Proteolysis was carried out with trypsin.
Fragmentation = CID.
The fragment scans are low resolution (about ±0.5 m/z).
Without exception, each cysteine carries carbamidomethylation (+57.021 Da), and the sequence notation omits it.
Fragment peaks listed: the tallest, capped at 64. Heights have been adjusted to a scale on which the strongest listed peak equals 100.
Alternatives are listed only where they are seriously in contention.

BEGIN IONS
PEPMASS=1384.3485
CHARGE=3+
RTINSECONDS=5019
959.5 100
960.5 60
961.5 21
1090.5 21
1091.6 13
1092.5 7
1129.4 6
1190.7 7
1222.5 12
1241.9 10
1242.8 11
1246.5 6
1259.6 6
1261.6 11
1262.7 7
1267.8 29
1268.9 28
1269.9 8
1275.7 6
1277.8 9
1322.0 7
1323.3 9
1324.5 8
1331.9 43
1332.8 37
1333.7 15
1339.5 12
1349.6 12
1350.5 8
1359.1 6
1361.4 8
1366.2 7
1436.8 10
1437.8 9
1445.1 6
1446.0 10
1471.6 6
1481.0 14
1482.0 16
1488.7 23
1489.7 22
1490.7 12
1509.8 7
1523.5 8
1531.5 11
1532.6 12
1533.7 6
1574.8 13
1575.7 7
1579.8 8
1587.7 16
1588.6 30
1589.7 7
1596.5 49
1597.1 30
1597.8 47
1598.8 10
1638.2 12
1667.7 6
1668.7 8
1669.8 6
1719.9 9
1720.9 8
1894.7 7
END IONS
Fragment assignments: y_9 at 959.5, y_10 +M at 1090.5, y_12 +CV at 1349.6, y_13 +C at 1509.8, y_15 +AS at 1667.7, y_23(2+) at 1267.8, y_24(2+) +K at 1331.9, y_26(2+) +QV at 1445.1, y_29(2+) +QWA at 1638.2, b_9 at 1190.7, b_10 +A at 1261.6, b_12 +QV at 1488.7, b_22(2+) at 1277.8, b_27(2+) at 1596.5, y_27(2+) or b_25(2+) at 1481.0, b_27-NH3(2+) or b_27-H2O(2+) at 1587.7, y_9 isotope at 960.5, y_10 isotope at 1091.6, b_10 isotope at 1262.7, y_12 isotope at 1350.5, b_12 isotope at 1489.7
Assignment: TQLEQLYQWAQVKPNSNQVNLASCCVMPPDLTAFAK picked at isotope +1 - 0.55; TQLEQLYQWAQVKPNSN[Deamidated]QVNLASCCVMPPDLTAFAK - 0.10; TQLEQLYQWAQVKPN[Deamidated]SNQVNLASCCVMPPDLTAFAK - 0.05
Measured neutral mass: 4150.024 Da (M+1 peak)